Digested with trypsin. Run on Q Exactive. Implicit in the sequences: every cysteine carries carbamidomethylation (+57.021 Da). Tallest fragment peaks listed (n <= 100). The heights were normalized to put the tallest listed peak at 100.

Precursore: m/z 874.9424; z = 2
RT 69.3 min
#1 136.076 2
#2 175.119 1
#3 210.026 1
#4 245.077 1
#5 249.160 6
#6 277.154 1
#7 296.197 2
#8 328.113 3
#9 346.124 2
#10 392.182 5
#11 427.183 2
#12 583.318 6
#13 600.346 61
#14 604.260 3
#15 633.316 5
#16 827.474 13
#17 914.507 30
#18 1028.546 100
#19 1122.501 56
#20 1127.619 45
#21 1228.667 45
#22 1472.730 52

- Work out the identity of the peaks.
  175.119 is y1, 600.346 is y5, 827.474 is y7, 914.507 is y8, 1028.546 is y9, 1127.619 is y10, 1228.667 is y11, 1472.730 is y13, 277.154 is b2, 392.182 is b3, 583.318 is y5-NH3, 604.260 is b5-H2O, 249.160 is a2, 245.077 is internal-DE, 328.113 is internal-DET-H2O, 346.124 is internal-DET, 136.076 is imm(Y)

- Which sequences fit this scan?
  YIDETVNSNIPTNLR
Posterior probability: 0.99

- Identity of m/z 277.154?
  m/z 277.154 is labelled b2, which refers to the first 2 residues (YI), charge 1+.

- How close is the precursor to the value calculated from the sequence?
  The calculated m/z is 874.9443, so the error is -2.2 ppm.

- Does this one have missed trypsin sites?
  No site was missed.

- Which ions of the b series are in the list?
  b2 and b3.